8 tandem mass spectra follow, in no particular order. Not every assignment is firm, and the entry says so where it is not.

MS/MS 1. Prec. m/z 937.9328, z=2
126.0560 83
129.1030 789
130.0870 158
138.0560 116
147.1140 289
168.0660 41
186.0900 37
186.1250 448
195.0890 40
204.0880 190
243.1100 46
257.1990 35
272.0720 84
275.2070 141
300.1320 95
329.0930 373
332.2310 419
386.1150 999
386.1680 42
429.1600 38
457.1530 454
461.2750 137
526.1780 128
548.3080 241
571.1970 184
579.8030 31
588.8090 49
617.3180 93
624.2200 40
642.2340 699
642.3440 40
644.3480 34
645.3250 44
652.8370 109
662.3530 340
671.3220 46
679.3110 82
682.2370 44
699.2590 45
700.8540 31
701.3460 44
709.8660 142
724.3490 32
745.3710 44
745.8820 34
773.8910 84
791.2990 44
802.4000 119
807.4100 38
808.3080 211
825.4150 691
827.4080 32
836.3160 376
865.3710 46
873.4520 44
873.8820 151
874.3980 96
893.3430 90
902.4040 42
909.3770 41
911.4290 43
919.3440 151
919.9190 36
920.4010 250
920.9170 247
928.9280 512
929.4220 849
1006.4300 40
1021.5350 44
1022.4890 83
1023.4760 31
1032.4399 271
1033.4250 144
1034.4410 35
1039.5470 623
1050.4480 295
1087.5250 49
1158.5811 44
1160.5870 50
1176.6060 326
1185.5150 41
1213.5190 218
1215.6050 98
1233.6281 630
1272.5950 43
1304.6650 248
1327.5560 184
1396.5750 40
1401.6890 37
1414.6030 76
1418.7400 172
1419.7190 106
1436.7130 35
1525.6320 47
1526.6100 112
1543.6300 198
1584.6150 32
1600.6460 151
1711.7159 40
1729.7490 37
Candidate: C[Carbamidomethyl]Q[Ammonia-loss]GGANAGHTIYNSEGKK
How sure: 90%
Calculated mass: 1873.8377 Da
Species: Arabidopsis thaliana
Fragment assignments: b4 = 386.12, precursor-NH3++ = 929.42, y1-H2O = 129.10, b7 = 642.23, y7 = 825.42, y11 = 1233.63, y9 = 1039.55, precursor-H2O++ = 928.93, b5 = 457.15, internal-GK = 186.13, y3 = 332.23, b9 = 836.32, b3 = 329.09, y6 = 662.35, y10 = 1176.61, b11 = 1050.45, y1 = 147.11, b11-H2O = 1032.44, y12 = 1304.67, y5 = 548.31, b12 = 1213.52, b15 = 1543.63, b6 = 571.20, b13 = 1327.56, y1-NH3 = 130.09, b16 = 1600.65, b10-H2O = 919.34, b11-NH3 = 1033.43, y13++ = 709.87, y2 = 275.21, y4 = 461.28, y16++ = 802.40, b15-NH3 = 1526.61, y12++ = 652.84, internal-GGAN = 300.13, y11++ = 617.32, y15++ = 773.89, b2 = 272.07, y10++ = 588.81, b15-H2O = 1525.63, internal-GAN = 243.11, b8 = 699.26, y13-NH3++ = 701.35, y6-NH3 = 645.33, y9-H2O = 1021.54, y14++ = 745.37, a12 = 1185.52, internal-GH = 195.09, b7-H2O = 624.22, b14-H2O = 1396.58, b17-NH3 = 1711.72, a5 = 429.16, y7-H2O = 807.41, internal-AN = 186.09, y13-NH3 = 1401.69, y2-H2O = 257.20, y10-H2O++ = 579.80, y13-H2O++ = 700.85

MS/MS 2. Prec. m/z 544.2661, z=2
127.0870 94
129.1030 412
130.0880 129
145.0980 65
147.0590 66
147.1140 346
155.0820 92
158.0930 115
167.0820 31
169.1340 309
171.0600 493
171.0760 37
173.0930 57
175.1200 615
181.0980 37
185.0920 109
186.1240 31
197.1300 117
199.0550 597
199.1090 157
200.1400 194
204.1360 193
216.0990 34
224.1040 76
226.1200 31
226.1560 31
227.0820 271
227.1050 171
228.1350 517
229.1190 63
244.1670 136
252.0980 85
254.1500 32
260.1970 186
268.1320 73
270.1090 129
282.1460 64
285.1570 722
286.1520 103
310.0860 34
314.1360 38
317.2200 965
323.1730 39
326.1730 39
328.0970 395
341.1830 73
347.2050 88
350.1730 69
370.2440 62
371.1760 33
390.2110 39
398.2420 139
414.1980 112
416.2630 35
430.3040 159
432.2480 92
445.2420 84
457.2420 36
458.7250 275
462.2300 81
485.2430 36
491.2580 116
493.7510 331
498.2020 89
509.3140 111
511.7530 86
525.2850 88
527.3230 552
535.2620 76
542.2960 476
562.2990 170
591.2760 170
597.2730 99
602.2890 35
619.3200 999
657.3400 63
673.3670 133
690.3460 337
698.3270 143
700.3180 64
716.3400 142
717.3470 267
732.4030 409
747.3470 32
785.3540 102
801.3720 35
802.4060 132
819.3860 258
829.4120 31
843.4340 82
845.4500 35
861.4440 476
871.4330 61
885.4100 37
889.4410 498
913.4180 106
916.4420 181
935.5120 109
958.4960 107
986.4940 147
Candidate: unknown

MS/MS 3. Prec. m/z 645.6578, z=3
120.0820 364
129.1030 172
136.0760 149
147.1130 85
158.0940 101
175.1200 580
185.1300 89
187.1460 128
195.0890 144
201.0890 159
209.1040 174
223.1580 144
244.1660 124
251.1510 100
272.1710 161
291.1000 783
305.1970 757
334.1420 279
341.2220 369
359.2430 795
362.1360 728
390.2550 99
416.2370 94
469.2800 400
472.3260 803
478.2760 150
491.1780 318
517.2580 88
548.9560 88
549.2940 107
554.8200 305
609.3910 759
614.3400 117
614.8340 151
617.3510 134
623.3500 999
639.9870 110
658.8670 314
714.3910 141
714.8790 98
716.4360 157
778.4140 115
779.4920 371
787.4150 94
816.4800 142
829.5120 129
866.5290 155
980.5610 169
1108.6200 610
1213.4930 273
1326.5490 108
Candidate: [Formyl]-FDAEQAHGANSGIHIALR
How sure: 90%
Calculated mass: 1933.9395 Da
Fragment assignments: y12++ = 623.35, y4 = 472.33, y3 = 359.24, b2 = 291.10, y5 = 609.39, y5++ = 305.20, b3 = 362.14, y11 = 1108.62, y1 = 175.12, y7 = 779.49, immonium F = 120.08, b4 = 491.18, y13++ = 658.87, y11++ = 554.82, a3 = 334.14, b12 = 1213.49, internal-AH = 209.10, y9 = 980.56, internal-AE = 201.09, y8 = 866.53, y12-NH3++ = 614.83, internal-HG = 195.09, internal-IH-CO = 223.16, y14-NH3++ = 714.39, y12-H2O++ = 614.34, y15-H2O++ = 778.41, precursor-NH3+++ = 639.99, y16+++ M+1 = 549.29, y1-NH3 = 158.09, internal-IH = 251.15, y7++ = 390.26, y15++ = 787.42, internal-IA = 185.13, y16+++ = 548.96

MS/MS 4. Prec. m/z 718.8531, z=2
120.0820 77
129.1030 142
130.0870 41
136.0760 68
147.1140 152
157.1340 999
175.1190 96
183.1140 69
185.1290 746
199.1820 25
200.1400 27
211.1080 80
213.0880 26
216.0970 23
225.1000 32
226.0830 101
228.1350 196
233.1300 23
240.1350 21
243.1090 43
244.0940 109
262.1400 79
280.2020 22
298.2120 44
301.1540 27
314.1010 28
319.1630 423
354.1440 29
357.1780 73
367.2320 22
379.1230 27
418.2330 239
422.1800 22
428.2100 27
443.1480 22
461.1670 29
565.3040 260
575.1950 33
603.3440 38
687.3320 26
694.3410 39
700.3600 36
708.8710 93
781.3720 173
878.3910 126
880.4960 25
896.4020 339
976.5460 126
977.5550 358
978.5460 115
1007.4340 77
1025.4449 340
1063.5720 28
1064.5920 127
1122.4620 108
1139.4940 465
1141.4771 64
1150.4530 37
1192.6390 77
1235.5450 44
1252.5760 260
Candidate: AILNES[Formyl]SEFVGDK
How sure: 90%
Calculated mass: 1435.6831 Da
Species: Arabidopsis thaliana
Fragment assignments: a2 = 157.13, b2 = 185.13, y10 = 1139.49, y3 = 319.16, y9 = 1025.44, y8 = 896.40, y11 = 1252.58, y5 = 565.30, y4 = 418.23, internal-LN = 228.14, y7 = 781.37, y1 = 147.11, y1-H2O = 129.10, y8-H2O = 878.39, internal-NE = 244.09, y10-NH3 = 1122.46, internal-NE-H2O = 226.08, y2 = 262.14, y9-H2O = 1007.43, immonium F = 120.08, internal-LNE = 357.18, b3 = 298.21, y11-NH3 = 1235.55, y1-NH3 = 130.09, y6 = 694.34, y3-H2O = 301.15, internal-LN-CO = 200.14, internal-NE-CO = 216.10, b3-H2O = 280.20

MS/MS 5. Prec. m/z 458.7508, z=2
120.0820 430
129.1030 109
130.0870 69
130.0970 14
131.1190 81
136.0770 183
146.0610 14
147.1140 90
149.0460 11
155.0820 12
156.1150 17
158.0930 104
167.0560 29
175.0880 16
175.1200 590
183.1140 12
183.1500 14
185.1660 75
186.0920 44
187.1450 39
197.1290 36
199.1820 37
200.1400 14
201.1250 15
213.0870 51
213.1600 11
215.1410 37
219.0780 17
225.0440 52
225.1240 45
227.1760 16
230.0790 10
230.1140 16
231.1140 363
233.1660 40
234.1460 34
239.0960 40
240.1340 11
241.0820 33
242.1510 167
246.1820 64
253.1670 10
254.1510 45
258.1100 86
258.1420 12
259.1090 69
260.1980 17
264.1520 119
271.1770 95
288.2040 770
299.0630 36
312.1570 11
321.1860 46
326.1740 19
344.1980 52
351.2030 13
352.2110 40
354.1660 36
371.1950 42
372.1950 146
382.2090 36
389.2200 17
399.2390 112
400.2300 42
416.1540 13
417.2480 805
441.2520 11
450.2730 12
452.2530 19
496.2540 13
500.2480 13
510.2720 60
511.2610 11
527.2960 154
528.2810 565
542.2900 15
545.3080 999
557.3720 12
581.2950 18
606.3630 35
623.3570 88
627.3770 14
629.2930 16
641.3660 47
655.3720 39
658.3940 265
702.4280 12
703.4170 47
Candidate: Q[Ammonia-loss]FLQEIR
How sure: 60%
Could also be: QFLQ[Ammonia-loss]EIR [5%]
Fragment assignments for the first candidate: y4 = 545.31, y3 = 417.25, y2 = 288.20, y1 = 175.12, y4-NH3 = 528.28, immonium F = 120.08, a2 = 231.11, y5 = 658.39, internal-LQ = 242.15, y4-H2O = 527.30, b3 = 372.20, y4-H2O++ = 264.15, y3-H2O = 399.24, y1-NH3 = 158.09, y2-NH3 = 271.18, internal-QE = 258.11, b2 = 259.11, a3 = 344.20, y5-NH3 = 641.37, y5-NH3++ = 321.19, internal-LQE = 371.20, internal-FLQ = 389.22, b5 = 629.29, internal-QE-CO = 230.11, b4 = 500.25

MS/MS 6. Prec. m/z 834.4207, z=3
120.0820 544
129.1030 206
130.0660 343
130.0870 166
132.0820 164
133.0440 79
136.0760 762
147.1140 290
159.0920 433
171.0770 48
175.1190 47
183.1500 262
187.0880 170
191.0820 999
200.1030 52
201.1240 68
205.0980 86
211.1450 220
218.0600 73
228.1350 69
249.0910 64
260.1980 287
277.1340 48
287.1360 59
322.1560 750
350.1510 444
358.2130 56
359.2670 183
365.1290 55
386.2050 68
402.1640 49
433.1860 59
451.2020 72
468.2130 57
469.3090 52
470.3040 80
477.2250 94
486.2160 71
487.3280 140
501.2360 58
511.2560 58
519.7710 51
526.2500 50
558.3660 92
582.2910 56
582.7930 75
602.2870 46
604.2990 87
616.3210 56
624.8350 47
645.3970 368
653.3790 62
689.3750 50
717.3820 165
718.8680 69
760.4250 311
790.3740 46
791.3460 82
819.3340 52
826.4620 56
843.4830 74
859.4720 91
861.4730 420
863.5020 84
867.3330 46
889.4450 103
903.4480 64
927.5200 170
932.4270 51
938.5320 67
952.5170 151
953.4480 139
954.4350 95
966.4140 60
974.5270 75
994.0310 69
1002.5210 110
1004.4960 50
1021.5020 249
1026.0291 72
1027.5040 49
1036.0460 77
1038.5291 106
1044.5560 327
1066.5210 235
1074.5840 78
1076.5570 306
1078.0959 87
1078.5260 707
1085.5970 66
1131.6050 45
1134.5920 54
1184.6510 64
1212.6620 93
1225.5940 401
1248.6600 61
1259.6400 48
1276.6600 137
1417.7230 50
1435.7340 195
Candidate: YWTMWK[Carbamidomethyl]LPLFGC[Carbamidomethyl]TDSAQVLK
How sure: 65%
Could also be: YWTM[Carbamidomethyl]WKLPLFGC[Carbamidomethyl]TDSAQVLK [10%]
Fragment assignments for the first candidate: immonium Y = 136.08, a2 = 322.16, y10 = 1078.53, immonium F = 120.08, b2 = 350.15, immonium W = 159.09, y8 = 861.47, y11 = 1225.59, y6 = 645.40, y7 = 760.43, y18++ = 1076.56, y1 = 147.11, y2 = 260.20, internal-LP-CO = 183.15, y9 = 1021.50, b7 = 1066.52, internal-LP = 211.15, y1-H2O = 129.10, y13 = 1435.73, y3 = 359.27, y1-NH3 = 130.09, y4 = 487.33, b6 = 953.45, b9 = 1276.66, a7 = 1038.53, b6++ = 477.23, y5 = 558.37, y11-H2O++ = 604.30, internal-FG = 205.10, y4-NH3 = 470.30, immonium C(cam) = 133.04, b8++ M+1 = 582.79, internal-GC[Carbamidomethyl] = 218.06, y17++ = 1026.03, b3 = 451.20, internal-QV = 228.14, internal-SAQV = 386.21, a9 = 1248.66, b3-H2O = 433.19, internal-SAQ = 287.14, y9++ = 511.26, b6-H2O++ = 468.21, b8++ = 582.29, internal-PLF = 358.21, internal-FGC[Carbamidomethyl] = 365.13, internal-AQ = 200.10, y13-H2O = 1417.72, internal-DSAQ = 402.16, b9-NH3 = 1259.64

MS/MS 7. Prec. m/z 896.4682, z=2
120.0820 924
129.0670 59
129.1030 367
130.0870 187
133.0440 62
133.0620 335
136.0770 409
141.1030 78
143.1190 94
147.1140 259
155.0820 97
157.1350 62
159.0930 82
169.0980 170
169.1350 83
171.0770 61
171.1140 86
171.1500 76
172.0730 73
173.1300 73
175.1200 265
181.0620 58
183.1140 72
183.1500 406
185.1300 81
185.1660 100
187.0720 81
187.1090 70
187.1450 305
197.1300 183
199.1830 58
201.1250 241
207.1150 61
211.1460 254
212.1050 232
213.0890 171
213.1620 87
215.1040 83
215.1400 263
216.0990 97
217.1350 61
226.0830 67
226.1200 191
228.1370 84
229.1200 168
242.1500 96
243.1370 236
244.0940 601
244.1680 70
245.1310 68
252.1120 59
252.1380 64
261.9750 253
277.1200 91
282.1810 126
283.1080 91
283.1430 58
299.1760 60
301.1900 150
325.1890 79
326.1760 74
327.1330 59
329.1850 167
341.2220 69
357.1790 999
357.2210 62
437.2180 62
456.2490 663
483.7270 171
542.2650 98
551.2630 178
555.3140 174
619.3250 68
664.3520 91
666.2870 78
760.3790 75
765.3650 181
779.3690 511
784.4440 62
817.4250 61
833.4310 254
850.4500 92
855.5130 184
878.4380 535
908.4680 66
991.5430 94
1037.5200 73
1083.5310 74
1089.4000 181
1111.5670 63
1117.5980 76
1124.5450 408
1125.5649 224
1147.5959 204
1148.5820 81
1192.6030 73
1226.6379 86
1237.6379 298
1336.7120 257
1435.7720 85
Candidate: [Formyl]-TGGLVVLSESFGHSVFK
How sure: 85%
Calculated mass: 1790.9203 Da
Fragment assignments: b4 = 357.18, immonium F = 120.08, b5 = 456.25, b3 = 244.09, y10 = 1124.55, y1-H2O = 129.10, y11 = 1237.64, y1 = 147.11, y12 = 1336.71, y1-NH3 = 130.09, b6 = 555.31, a4 = 329.19, a3 = 216.10, y13 = 1435.77, internal-GGL = 228.14, b2 = 187.07, y9 = 1037.52, y11++ = 619.33, b3-H2O = 226.08, y8 = 908.47

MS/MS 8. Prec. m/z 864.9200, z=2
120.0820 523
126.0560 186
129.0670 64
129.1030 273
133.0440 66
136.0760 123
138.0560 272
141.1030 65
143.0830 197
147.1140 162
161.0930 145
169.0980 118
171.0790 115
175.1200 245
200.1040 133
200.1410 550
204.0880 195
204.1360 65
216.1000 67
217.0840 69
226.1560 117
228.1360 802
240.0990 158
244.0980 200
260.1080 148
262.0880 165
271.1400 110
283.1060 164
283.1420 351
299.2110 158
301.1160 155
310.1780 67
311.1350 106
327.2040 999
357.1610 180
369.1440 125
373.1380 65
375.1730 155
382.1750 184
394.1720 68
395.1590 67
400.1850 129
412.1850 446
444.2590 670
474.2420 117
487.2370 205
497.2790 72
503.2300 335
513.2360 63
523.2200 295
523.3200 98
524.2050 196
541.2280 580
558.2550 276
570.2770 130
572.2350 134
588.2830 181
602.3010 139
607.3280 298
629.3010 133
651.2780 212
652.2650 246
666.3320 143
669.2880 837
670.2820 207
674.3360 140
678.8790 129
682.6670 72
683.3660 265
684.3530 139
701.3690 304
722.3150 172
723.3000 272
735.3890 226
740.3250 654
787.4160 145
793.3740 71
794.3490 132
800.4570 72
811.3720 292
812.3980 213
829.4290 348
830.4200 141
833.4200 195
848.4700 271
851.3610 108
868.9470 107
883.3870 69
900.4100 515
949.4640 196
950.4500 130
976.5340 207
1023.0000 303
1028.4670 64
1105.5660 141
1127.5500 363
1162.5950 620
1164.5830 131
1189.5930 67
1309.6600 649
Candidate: NLVC[Carbamidomethyl]TLQPANEEQAAA
How sure: 90%
Calculated mass: 1727.8148 Da
Fragment assignments: b3 = 327.20, internal-PANEEQ = 669.29, b2 = 228.14, internal-PANEE = 541.23, a2 = 200.14, y9 = 900.41, internal-PANE = 412.19, internal-PAN = 283.14, b7 = 829.43, internal-C[Carbamidomethyl]TLQ = 503.23, b6 = 701.37, b6-H2O = 683.37, b7-NH3 = 812.40, b4 = 487.24, y2-H2O = 143.08, b5 = 588.28, internal-C[Carbamidomethyl]TL-H2O = 357.16, a3 = 299.21, internal-C[Carbamidomethyl]TL = 375.17, y2 = 161.09, b5-H2O = 570.28, internal-EQAA = 400.19, internal-LVC[Carbamidomethyl]T = 474.24, internal-QAA = 271.14, y9-NH3 = 883.39, b3-NH3 = 310.18, immonium C(cam) = 133.04, internal-NEE = 373.14, y10 = 1028.47

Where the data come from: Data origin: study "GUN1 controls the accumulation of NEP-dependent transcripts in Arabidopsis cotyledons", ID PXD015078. The sample originates from Arabidopsis thaliana. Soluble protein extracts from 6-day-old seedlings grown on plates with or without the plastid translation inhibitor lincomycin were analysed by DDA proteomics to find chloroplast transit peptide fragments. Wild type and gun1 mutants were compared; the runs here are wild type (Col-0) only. The digesting enzyme was trypsin. For these measurements the instrument was Q Exactive.